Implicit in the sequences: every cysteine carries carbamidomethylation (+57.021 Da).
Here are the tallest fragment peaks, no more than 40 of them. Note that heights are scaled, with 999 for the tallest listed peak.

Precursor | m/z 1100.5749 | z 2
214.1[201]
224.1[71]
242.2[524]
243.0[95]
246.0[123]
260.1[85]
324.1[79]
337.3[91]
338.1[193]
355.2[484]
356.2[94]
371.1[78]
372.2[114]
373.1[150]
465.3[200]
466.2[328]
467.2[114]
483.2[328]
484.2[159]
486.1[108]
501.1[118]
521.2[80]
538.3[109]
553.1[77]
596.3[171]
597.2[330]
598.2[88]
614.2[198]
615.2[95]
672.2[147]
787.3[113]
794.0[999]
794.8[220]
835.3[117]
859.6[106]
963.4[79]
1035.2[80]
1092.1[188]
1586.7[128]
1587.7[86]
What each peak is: 214.1: a2; 224.1: b2-18; 242.2: b2; 246.0: y2; 337.3: b3-18; 338.1: b3-17; 355.2: b3; 356.2: b3 isotope; 465.3: b4-18; 466.2: b4-17; 467.2: b4-17 isotope; 483.2: b4; 596.3: b5-18; 597.2: b5-17 or y5-18; 614.2: b5; 672.2: y6; 794.0: y14^2; 835.3: y7; 859.6: y15^2; 963.4: y8; 1586.7: y14; 1587.7: y14 isotope
Peptide: QLLQMPPETQAQYGQQLVK (0.99)
Mods: none
Calculated mass: 2199.1358 Da
Error: -0.2 ppm
Source protein: Integrator complex subunit 2 (IntS2, Q9VX31)
Taxon: Drosophila melanogaster
Observed mass: 2199.135 Da

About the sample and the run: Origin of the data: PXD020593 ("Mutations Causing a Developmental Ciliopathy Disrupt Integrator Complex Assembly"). Species in the dataset: Drosophila melanogaster and Homo sapiens. Proteolytic enzyme: trypsin. Acquisition was done on Orbitrap Fusion. Expect fragment mass errors of up to 0.5 m/z.